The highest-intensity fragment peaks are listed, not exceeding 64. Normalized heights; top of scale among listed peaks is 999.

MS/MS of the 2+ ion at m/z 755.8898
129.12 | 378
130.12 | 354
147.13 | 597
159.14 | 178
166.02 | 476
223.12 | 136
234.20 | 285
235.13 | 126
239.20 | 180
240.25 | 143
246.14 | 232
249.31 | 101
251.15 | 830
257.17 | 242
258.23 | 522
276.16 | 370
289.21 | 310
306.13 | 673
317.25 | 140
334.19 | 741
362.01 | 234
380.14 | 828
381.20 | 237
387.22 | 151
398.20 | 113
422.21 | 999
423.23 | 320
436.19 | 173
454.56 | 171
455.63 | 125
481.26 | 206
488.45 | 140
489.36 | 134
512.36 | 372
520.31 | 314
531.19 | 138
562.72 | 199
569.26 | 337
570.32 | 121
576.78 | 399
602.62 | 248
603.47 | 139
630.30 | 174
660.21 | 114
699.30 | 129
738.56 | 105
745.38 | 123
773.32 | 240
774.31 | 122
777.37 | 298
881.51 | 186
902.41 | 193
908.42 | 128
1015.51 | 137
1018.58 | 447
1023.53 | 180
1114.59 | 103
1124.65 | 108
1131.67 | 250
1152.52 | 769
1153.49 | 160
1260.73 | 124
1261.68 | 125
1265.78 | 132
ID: IHELHFMDELVK
Estimated confidence: 0.99
Mods: none | Elemental formula: C69H107N17O19S | Precursor error: +0.0 ppm | Bonds covered: 11 of 11 | From protein: WD repeat-containing protein 62 (WDR62, O43379) | Observed mass: 1509.765 Da
Peak assignments: y1-H2O (129.12), y1 (147.13), a2 (223.12), y2 (246.14), b2 (251.15), b3 (380.14), b3 isotope (381.20), y4 (488.45), b8^2+ (512.36), b9^2+ (576.78), b5 (630.30), y11^2+ (699.30), b6 (777.37), y7 (881.51), b7 (908.42), y8 (1018.58), b8 (1023.53), y9-NH3 (1114.59), y9 (1131.67), b9 (1152.52), b9 isotope (1153.49), y10 (1260.73)

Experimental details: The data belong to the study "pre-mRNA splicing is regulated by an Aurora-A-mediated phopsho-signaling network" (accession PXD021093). This sample is of Homo sapiens origin. Sample details: strain: U2OS; material: whole cell extract; treatment: paclitaxel (mitotic arrest); dose: 1 µg/ml; time: 18 h; extract: anti-GFP affinity purification, on-bead digest. Digestion protease: trypsin. Instrument for these spectra: Orbitrap Fusion. Low-resolution MS/MS; allow 0.5 m/z on fragment masses.